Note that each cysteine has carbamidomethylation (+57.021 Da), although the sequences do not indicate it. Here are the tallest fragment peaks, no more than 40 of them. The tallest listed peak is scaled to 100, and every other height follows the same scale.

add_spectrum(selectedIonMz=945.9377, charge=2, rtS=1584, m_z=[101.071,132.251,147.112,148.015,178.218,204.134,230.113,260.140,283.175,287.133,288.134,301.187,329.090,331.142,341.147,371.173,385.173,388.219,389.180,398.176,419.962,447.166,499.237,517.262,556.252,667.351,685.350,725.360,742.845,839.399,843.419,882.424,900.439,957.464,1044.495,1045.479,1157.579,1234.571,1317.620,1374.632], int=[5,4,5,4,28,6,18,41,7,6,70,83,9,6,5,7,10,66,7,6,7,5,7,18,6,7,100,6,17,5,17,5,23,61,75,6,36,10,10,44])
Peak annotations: {"y(1)+ +K": 147.11, "y(2)+ +G": 204.13, "y(3)+ +P": 301.19, "y(4)+ +S": 388.22, "y(5)+ +E": 517.26, "y(7)+ +PA": 685.35, "y(9)+ +GT": 843.42, "y(10)+ +G": 900.44, "y(11)+ +G": 957.46, "y(12)+ +S": 1044.50, "y(13)+ +L": 1157.58, "y(14)+ +C": 1317.62, "b(2)+ +TW": 288.13, "b(3)+ +T": 389.18, "y(3)-H2O+": 283.18, "y(10)-H2O+": 882.42, "y(16)-H2O++": 742.85, "b(3)-H2O+": 371.17, "b(5)-H2O+": 556.25, "a(2)+": 260.14, "internal-TQ": 230.11, "internal-TQG": 287.13, "internal-GCL": 331.14, "internal-PAES": 385.17, "internal-TQGC": 447.17, "Imm-Q": 101.07}
Sequence: TWTQGCLSGGGTPAESPGK
How sure: high, 99%
Could also be: none
PTMs: only the fixed ones
Elemental formula: C79H123N23O29S
Monoisotopic mass: 1889.8578 Da
Precursor error: +1.6 ppm
Explained intensity: 83%
Bond coverage: 14 of 18
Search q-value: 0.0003
Neutral mass: 1889.861 Da
Order not fixed by the main ion series: T1-W2, Q4-G5, G11-T12, P13-A14

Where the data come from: Recorded for this sample: run type: standard; material: synthetic tryptic peptide pool. Tandem mass spectra were obtained on Orbitrap Fusion ETD by means of HCD fragmentation. No biological sample was used; the peptides were synthesised.